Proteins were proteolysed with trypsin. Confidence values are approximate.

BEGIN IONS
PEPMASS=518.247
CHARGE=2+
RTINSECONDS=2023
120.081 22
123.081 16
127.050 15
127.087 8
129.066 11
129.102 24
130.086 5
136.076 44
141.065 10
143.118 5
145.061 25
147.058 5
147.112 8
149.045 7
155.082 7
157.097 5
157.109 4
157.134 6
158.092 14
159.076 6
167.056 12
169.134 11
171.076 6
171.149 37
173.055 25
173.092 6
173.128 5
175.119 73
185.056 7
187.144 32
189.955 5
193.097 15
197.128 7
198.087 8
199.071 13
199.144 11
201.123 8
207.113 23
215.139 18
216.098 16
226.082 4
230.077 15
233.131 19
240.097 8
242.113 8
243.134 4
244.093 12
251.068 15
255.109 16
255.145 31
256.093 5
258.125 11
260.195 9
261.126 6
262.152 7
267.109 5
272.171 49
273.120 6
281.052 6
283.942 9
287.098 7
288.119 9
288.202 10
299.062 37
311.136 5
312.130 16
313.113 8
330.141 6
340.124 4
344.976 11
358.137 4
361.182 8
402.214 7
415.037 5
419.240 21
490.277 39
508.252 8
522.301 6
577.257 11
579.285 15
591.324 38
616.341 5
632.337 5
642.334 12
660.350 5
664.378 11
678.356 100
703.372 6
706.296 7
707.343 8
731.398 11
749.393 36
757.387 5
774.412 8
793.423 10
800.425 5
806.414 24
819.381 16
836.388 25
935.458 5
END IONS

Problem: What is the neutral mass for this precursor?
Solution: The neutral mass is 1034.479 Da, from (m/z − 1.00728) × 2.

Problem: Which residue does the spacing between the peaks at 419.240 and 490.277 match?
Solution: It works out to 71.037, which fits alanine (A) (residue mass 71.037).

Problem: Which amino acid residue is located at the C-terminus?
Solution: R (arginine).

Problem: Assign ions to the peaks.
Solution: y1 (175.12), y2 (272.17), y3 (419.24), y4 (490.28), y5 (591.32), y6 (678.36), y7 (749.39), y8 (806.41), b3 (230.08), b4 (287.10), b5 (358.14), y1-H2O (157.11), y1-NH3 (158.09), y2-NH3 (255.15), y3-NH3 (402.21), y6-H2O (660.35), b5-H2O (340.12), a5 (330.14), int(GAS-H2O) (198.09), int(GAS) (216.10), int(DGA) (244.09), immonium F (120.08)

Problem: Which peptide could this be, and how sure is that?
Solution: GGDGASTAFPR
Assignment confidence: very strong, 99%
Further peaks fit a co-eluting peptide: VVEQAFGER (2+), giving b2 (199.14), y3 (361.18), y4 (508.25), y5 (579.29), y6 (707.34), y7 (836.39), y8 (935.46)